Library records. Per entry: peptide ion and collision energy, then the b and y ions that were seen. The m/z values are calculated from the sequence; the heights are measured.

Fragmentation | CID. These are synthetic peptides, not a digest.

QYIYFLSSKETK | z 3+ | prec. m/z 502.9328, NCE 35
[147.11, 14] (y1)
[189.11, 2] (y3^2+)
[248.16, 267] (y2)
[253.15, 6] (y4^2+)
[292.13, 27] (b2)
[296.67, 8] (y5^2+)
[340.18, 125] (y6^2+)
[377.20, 10] (y3)
[396.73, 206] (y7^2+)
[405.21, 18] (b3)
[470.26, 830] (y8^2+)
[551.79, 999] (y9^2+)
[565.80, 12] (b9^2+)
[568.28, 23] (b4)
[592.33, 47] (y5)
[608.33, 419] (y10^2+)
[630.32, 192] (b10^2+)
[679.36, 75] (y6)
[680.84, 55] (b11^2+)
[689.87, 61] (y11^2+)
[715.34, 15] (b5)
[792.45, 25] (y7)
[828.43, 5] (b6)
[915.46, 4] (b7)
[1130.59, 2] (b9)

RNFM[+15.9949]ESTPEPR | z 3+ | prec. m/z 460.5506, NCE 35
[136.59, 2] (y2^2+)
[175.12, 18] (y1)
[201.11, 4] (y3^2+)
[209.61, 2] (b3^2+)
[249.64, 311] (y4^2+)
[271.15, 4] (b2)
[272.17, 98] (y2)
[283.13, 14] (b4^2+)
[300.16, 50] (y5^2+)
[343.68, 13] (y6^2+)
[347.65, 29] (b5^2+)
[391.17, 84] (b6^2+)
[401.21, 27] (y3)
[408.20, 10] (y7^2+)
[418.22, 9] (b3)
[441.69, 605] (b7^2+)
[481.72, 10] (y8^2+)
[490.22, 2] (b8^2+)
[498.27, 999] (y4)
[554.74, 20] (b9^2+)
[565.26, 15] (b4)
[599.31, 87] (y5)
[686.35, 10] (y6)
[694.30, 23] (b5)
[781.33, 30] (b6)
[815.39, 8] (y7)
[882.38, 108] (b7)
[1108.47, 3] (b9)

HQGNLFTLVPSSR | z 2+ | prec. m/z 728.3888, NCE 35
[262.15, 26] (y2)
[266.12, 128] (b2)
[323.15, 30] (b3)
[349.17, 18] (b6^2+)
[349.18, 18] (y3)
[380.22, 15] (y7^2+)
[437.19, 49] (b4)
[446.24, 999] (y4)
[456.24, 19] (b8^2+)
[510.30, 23] (y9^2+)
[545.30, 230] (y5)
[550.27, 160] (b5)
[554.30, 62] (b10^2+)
[567.32, 32] (y10^2+)
[641.33, 77] (b12^2+)
[658.39, 169] (y6)
[659.86, 187] (y12^2+)
[697.34, 225] (b6)
[759.44, 281] (y7)
[798.39, 99] (b7)
[906.50, 386] (y8)
[911.47, 138] (b8)
[1010.54, 630] (b9)
[1019.59, 129] (y9)
[1107.59, 23] (b10)
[1133.63, 90] (y10)
[1190.65, 855] (y11)
[1194.63, 28] (b11)
[1281.66, 59] (b12)
[1318.71, 134] (y12)

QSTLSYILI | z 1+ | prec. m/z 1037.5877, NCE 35
[317.15, 8] (b3)
[358.27, 20] (y3)
[430.23, 61] (b4)
[517.26, 73] (b5)
[521.33, 3] (y4)
[608.37, 50] (y5)
[680.33, 222] (b6)
[721.45, 43] (y6)
[793.41, 803] (b7)
[822.50, 83] (y7)
[906.49, 999] (b8)
[909.53, 11] (y8)

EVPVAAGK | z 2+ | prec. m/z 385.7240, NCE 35
[147.11, 66] (y1)
[173.61, 12] (y4^2+)
[204.13, 187] (y2)
[223.14, 7] (y5^2+)
[229.12, 117] (b2)
[271.67, 999] (y6^2+)
[275.17, 128] (y3)
[321.20, 30] (y7^2+)
[326.17, 14] (b3)
[346.21, 133] (y4)
[425.24, 7] (b4)
[445.28, 24] (y5)
[496.28, 16] (b5)
[542.33, 335] (y6)
[624.34, 23] (b7)
[641.40, 12] (y7)

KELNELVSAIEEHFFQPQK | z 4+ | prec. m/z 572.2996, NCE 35
[186.12, 2] (b3^2+)
[186.62, 2] (y3^2+)
[243.14, 7] (b4^2+)
[258.14, 2] (b2)
[275.17, 1] (y2)
[307.66, 20] (b5^2+)
[311.16, 3] (y7^3+)
[324.18, 6] (y5^2+)
[354.18, 4] (y8^3+)
[364.20, 144] (b6^2+)
[371.23, 8] (b3)
[372.22, 12] (y3)
[397.19, 3] (y9^3+)
[397.71, 3] (y6^2+)
[413.74, 123] (b7^2+)
[434.89, 15] (y10^3+)
[457.25, 41] (b8^2+)
[466.24, 7] (y7^2+)
[485.27, 26] (b4)
[487.58, 317] (y12^3+)
[492.77, 61] (b9^2+)
[498.26, 11] (b13^3+)
[500.28, 11] (y4)
[520.60, 189] (y13^3+)
[530.76, 40] (y8^2+)
[547.28, 16] (b14^3+)
[549.31, 30] (b10^2+)
[558.29, 36] (y14^3+)
[595.29, 82] (y9^2+)
[596.31, 31] (b15^3+)
[601.31, 6] (y15^3+)
[613.83, 7] (b11^2+)
[614.31, 189] (b5)
[638.99, 10] (b16^3+)
[639.32, 10] (y16^3+)
[647.35, 8] (y5)
[651.83, 202] (y10^2+)
[671.34, 6] (b17^3+)
[678.36, 8] (b12^2+)
[687.35, 156] (y11^2+)
[720.03, 10] (y18^3+)
[727.40, 220] (b6)
[730.86, 999] (y12^2+)
[780.40, 486] (y13^2+)
[794.42, 8] (y6)
[820.42, 10] (b14^2+)
[826.47, 81] (b7)
[836.94, 21] (y14^2+)
[893.95, 3] (b15^2+)
[901.46, 4] (y15^2+)
[913.50, 6] (b8)
[931.48, 3] (y7)
[958.48, 7] (y16^2+)
[984.54, 8] (b9)
[1006.51, 1] (b17^2+)
[1060.52, 1] (y8)
[1189.56, 1] (y9)

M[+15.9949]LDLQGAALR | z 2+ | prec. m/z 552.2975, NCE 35
[175.12, 90] (y1)
[244.15, 12] (y5^2+)
[261.13, 281] (b2)
[288.20, 226] (y2)
[308.18, 7] (y6^2+)
[359.24, 389] (y3)
[364.72, 30] (y7^2+)
[376.15, 363] (b3)
[422.24, 33] (y8^2+)
[430.28, 85] (y4)
[487.30, 944] (y5)
[489.24, 307] (b4)
[615.36, 626] (y6)
[617.30, 374] (b5)
[674.32, 46] (b6)
[728.44, 477] (y7)
[745.35, 191] (b7)
[816.39, 149] (b8)
[843.47, 999] (y8)
[929.48, 153] (b9)
[956.55, 72] (y9)

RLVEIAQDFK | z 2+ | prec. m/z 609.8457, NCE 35
[270.19, 1] (b2)
[294.18, 474] (y2)
[306.20, 2] (b5^2+)
[341.72, 18] (b6^2+)
[361.20, 1] (y6^2+)
[369.26, 32] (b3)
[405.75, 1] (b7^2+)
[409.21, 52] (y3)
[425.72, 1] (y7^2+)
[463.26, 12] (b8^2+)
[475.25, 1] (y8^2+)
[498.30, 168] (b4)
[531.80, 1] (y9^2+)
[536.79, 3] (b9^2+)
[537.27, 25] (y4)
[611.39, 1] (b5)
[682.42, 101] (b6)
[721.39, 55] (y6)
[810.48, 97] (b7)
[850.43, 19] (y7)
[925.51, 999] (b8)
[949.50, 10] (y8)
[1062.58, 20] (y9)
[1072.58, 148] (b9)

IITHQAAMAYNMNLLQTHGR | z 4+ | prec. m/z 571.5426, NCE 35
[175.12, 18] (y1)
[185.10, 13] (y3^2+)
[200.11, 17] (y5^3+)
[227.18, 53] (b2)
[232.14, 9] (y2)
[233.14, 23] (b4^2+)
[275.50, 13] (y7^3+)
[297.17, 13] (b5^2+)
[299.66, 25] (y5^2+)
[313.51, 51] (y8^3+)
[328.22, 21] (b3)
[332.69, 40] (b6^2+)
[356.20, 41] (y6^2+)
[357.19, 29] (y9^3+)
[368.21, 92] (b7^2+)
[369.20, 59] (y3)
[395.20, 53] (y10^3+)
[412.74, 75] (y7^2+)
[433.73, 143] (b8^2+)
[449.56, 117] (y11^3+)
[465.28, 89] (b4)
[469.25, 225] (b9^2+)
[469.76, 225] (y8^2+)
[470.25, 99] (y4)
[473.24, 140] (y12^3+)
[535.28, 192] (y9^2+)
[540.60, 99] (y14^3+)
[550.78, 168] (b10^2+)
[564.28, 21] (y15^3+)
[592.30, 339] (y10^2+)
[593.34, 93] (b5)
[598.31, 47] (y5)
[606.96, 19] (y16^3+)
[607.80, 51] (b11^2+)
[652.65, 31] (y17^3+)
[664.38, 41] (b6)
[673.84, 560] (y11^2+)
[684.68, 21] (b18^3+)
[686.33, 999] (y18^3+)
[703.68, 35] (b19^3+)
[709.35, 452] (y12^2+)
[711.39, 50] (y6)
[724.03, 180] (y19^3+)
[730.34, 37] (b13^2+)
[735.41, 179] (b7)
[774.87, 379] (y13^2+)
[786.89, 44] (b14^2+)
[810.39, 106] (y14^2+)
[824.47, 63] (y7)
[843.43, 12] (b15^2+)
[866.46, 94] (b8)
[907.46, 7] (b16^2+)
[909.94, 22] (y16^2+)
[937.49, 78] (b9)
[938.52, 45] (y8)
[957.98, 8] (b17^2+)
[978.47, 26] (y17^2+)
[1100.56, 7] (b10)
[1214.60, 2] (b11)

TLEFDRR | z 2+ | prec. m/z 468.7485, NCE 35
[175.12, 252] (y1)
[215.14, 189] (b2)
[297.16, 208] (y4^2+)
[331.22, 999] (y2)
[344.18, 164] (b3)
[361.68, 112] (y5^2+)
[381.69, 3] (b6^2+)
[418.22, 56] (y6^2+)
[446.25, 29] (y3)
[491.25, 31] (b4)
[593.32, 28] (y4)
[606.28, 364] (b5)
[722.36, 44] (y5)
[762.38, 84] (b6)
[835.44, 1] (y6)